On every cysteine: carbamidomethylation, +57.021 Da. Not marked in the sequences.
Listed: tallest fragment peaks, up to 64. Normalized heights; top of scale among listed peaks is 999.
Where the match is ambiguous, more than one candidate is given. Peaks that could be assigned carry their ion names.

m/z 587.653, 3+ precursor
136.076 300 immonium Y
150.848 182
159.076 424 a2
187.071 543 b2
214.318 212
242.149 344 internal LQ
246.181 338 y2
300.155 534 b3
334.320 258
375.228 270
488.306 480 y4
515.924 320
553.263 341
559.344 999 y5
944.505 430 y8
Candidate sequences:
* DALLQYLEQQALEVK 99%
Mods: none
Molecular formula: C79H129N19O26
Matched intensity: 74%
Order not fixed by the main ion series: D1-A2, L4-L7, E8-Q10, L12-E13, V14-K15

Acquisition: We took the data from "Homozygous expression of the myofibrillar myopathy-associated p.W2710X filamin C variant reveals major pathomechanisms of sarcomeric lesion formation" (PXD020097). Material from Mus musculus was analysed. Recorded for this sample: material: soleus muscle fiber sarcoplasm, laser-microdissected; extract: tryptic digest. The digestion used trypsin. Spectra were acquired on Q Exactive.